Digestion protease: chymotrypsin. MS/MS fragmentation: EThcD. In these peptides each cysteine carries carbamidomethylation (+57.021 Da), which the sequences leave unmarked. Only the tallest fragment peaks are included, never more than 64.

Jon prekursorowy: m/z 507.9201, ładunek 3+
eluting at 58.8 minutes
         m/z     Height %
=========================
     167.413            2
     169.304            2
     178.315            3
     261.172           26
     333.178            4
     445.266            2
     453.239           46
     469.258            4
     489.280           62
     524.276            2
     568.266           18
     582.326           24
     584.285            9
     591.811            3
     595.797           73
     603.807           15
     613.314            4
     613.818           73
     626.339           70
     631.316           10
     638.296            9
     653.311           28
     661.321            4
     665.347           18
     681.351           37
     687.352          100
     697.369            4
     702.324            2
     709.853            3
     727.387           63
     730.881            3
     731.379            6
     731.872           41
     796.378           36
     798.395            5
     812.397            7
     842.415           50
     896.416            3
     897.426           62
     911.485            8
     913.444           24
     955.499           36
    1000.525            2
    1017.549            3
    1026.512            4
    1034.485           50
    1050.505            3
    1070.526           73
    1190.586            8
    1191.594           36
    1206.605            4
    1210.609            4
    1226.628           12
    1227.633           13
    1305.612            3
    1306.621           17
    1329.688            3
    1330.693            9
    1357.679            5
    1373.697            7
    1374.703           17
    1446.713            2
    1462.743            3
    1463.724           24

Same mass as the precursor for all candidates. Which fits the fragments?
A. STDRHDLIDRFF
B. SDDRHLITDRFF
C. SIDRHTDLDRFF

SIDRHTDLDRFF, choice C. Series b, y, c and z, matched ions: 14 for A, 12 for B and 31 for C.

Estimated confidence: very strong
Peaks accounted for:
333.178	c3
453.239	z3
469.258	y3
489.280	c4
568.266	z4
584.285	y4
595.797	z9 2+
603.807	y9 2+
613.818	c10 2+
626.339	c5
653.311	z10 2+
661.321	y10 2+
681.351	z5
687.352	c11 2+
697.369	y5
709.853	z11 2+
727.387	c6
796.378	z6
812.397	y6
842.415	c7
896.416	y7-NH3
897.426	z7
913.444	y7
955.499	c8
1034.485	z8
1050.505	y8
1070.526	c9
1190.586	z9
1191.594	b10-H2O
1206.605	y9
1226.628	c10
1227.633	c10 isotope
1305.612	z10
1306.621	z10+H
1373.697	c11